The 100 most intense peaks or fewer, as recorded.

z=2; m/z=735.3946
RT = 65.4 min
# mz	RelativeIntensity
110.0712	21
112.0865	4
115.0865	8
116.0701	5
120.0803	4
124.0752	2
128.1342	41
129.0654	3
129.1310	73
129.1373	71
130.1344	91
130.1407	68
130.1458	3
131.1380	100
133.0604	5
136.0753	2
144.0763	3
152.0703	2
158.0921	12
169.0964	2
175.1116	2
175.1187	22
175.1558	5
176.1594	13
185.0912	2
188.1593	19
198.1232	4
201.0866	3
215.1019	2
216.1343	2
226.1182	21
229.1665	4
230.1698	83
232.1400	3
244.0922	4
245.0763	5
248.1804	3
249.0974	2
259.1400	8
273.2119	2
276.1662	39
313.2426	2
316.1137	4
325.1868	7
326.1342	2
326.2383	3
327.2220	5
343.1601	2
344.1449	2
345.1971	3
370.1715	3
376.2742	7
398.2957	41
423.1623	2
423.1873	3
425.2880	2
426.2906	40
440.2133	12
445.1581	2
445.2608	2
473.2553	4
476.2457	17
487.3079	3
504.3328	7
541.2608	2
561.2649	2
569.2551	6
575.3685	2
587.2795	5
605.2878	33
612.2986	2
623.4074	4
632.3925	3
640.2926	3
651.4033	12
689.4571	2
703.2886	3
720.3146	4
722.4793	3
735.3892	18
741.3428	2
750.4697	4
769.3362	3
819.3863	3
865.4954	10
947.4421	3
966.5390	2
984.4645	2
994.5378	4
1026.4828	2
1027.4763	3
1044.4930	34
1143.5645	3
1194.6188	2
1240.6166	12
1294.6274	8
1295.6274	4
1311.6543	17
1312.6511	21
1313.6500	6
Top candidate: (+229.16)-PVPQVDEAETR
P(correct): 0.99
PTMs: a TMT 6/10/11-plex tag on the N-terminus | Elemental formula: C60[13C]4H105N16[15N]O22 | Monoisotopic mass: 1468.7725 Da | Matched intensity: 79% | Backbone bonds with an ion: 9 of 10 | Protein: Something about silencing protein 10 (UTP3, Q9NQZ2) | Protein positions: 192-202 | Species: Homo sapiens | Observed mass: 1468.775 Da | Residues the ladder does not order: A8-E9
Peaks accounted for: 131.14 [reporter] | 130.13 [reporter] | 230.17 [intact tag] | 129.13 [reporter] | 129.14 [reporter] | 130.14 [reporter] | 398.30 [a2] | 128.13 [reporter] | 426.29 [b2] | 276.17 [y2] | 1044.49 [y9] | 605.29 [y5] | 175.12 [y1] | 226.12 [internal PQ] | 735.39 [precursor^2+] | 476.25 [y4] | 440.21 [internal PQVD] | 158.09 [y1-NH3] | 651.40 [b4] | 865.50 [b6] | 259.14 [y2-NH3] | 325.19 [internal VPQ] | 569.26 [internal PQVDE] | 327.22 [b1] | 587.28 [y5-H2O] | 245.08 [internal DE] | 720.31 [y6] | 623.41 [a4] | 994.54 [b7] | 112.09 [imm R-NH3] | 750.47 [b5] | 198.12 [internal PQ-CO] | 316.11 [internal DEA] | 1143.56 [y10] | 819.39 [y7] | 703.29 [y6-NH3] | 640.29 [internal PQVDEA] | 1027.48 [y9-NH3] | 201.09 [internal EA] | 130.15 [reporter] | 947.44 [y8] | 722.48 [a5] | 1194.62 [b9] | 344.14 [internal VDE] | 1026.48 [y9-H2O] | 326.13 [internal VDE-H2O] | 445.16 [internal DEAE] | 343.16 [internal QVD] | 966.54 [a7] | 215.10 [internal VD]

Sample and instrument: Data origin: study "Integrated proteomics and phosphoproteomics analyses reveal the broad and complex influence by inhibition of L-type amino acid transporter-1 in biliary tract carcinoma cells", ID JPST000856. Derived from Homo sapiens. Sample details: strain: KKU-100; material: biliary tract cancer cells; extract: whole proteome. The peptides come from proteins digested with trypsin. Mass spectrometer used: Q Exactive.